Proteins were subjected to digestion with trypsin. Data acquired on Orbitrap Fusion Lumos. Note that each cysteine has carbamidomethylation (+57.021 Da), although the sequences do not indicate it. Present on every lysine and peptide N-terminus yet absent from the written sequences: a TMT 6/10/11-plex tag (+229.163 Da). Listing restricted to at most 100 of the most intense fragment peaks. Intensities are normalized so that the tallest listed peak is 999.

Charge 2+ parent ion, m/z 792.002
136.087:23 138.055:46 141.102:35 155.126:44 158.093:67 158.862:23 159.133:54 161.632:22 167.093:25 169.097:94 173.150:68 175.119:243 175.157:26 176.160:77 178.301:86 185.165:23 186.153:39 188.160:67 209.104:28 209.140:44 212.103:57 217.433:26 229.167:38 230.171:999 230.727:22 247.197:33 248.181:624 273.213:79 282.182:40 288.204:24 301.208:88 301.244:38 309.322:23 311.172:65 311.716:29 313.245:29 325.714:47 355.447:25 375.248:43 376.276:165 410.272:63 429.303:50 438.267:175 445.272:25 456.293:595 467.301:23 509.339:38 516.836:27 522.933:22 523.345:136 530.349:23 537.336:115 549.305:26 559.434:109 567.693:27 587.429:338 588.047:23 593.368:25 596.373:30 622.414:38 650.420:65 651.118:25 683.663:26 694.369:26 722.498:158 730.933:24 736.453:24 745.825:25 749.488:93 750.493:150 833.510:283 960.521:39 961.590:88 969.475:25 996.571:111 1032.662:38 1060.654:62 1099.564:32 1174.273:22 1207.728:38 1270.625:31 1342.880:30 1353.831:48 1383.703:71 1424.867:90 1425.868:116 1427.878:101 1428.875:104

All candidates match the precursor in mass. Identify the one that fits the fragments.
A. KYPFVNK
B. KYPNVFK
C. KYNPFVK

Candidate B: KYPNVFK. Count the b and y ions that match: 7 for A, 11 for B and 8 for C.

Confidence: 99%
Assigned peaks: 376.28 -> y1, 523.35 -> y2, 622.41 -> y3, 736.45 -> y4, 833.51 -> y5, 996.57 -> y6, 587.43 -> b1, 750.49 -> b2, 961.59 -> b4, 1060.65 -> b5, 1207.73 -> b6, 559.43 -> a1, 722.50 -> a2, 1032.66 -> a5, 311.17 -> internal PNV, 230.17 -> whole tag
Likely co-fragmented peptide: AHVIVMAATNRPNSIDPALR (3+, m/z 792.45): 175.12 -> y1, 288.20 -> y2, 438.27 -> b2, 456.29 -> y4, 537.34 -> b3, 650.42 -> b4, 749.49 -> b5